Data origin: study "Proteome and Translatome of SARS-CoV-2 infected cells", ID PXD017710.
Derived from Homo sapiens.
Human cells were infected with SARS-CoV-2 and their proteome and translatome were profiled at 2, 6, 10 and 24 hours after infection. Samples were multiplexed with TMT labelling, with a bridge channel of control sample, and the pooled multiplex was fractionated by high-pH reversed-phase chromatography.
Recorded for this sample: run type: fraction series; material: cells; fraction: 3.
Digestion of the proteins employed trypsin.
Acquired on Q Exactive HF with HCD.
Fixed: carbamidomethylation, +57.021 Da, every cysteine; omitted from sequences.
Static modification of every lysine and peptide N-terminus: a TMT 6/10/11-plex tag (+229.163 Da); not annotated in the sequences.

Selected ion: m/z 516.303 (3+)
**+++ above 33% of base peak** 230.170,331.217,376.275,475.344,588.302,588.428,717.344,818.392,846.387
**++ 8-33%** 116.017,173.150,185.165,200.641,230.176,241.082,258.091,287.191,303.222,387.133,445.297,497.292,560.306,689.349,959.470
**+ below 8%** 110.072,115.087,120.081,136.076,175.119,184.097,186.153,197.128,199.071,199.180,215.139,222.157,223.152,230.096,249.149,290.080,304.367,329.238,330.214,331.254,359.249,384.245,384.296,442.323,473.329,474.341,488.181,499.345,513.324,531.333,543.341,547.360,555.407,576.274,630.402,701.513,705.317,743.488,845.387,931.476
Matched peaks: 230.096: internal-PC-CO, 230.170: intact tag, 258.091: internal-PC, 290.080: internal-CE, 303.222: a1+, 331.217: b1+, 359.249: y1-NH3+, 376.275: y1+, 387.133: internal-PCE, 475.344: y2+, 560.306: a3+, 588.302: b3+, 588.428: y3+, 689.349: a4+, 701.513: y4+, 717.344: b4+, 818.392: a5+, 846.387: b5+, 931.476: a6+, 959.470: b6+
ID: TPCEEILVK (almost certain)
Mods: only the fixed ones
Monoisotopic mass: 1545.8842 Da
Explained intensity: 73%
Bond coverage: 7 of 8
Protein: Filamin-A (FLNA, P21333)
Observed mass: 1545.887 Da
Stretches of unproven order: P2-C3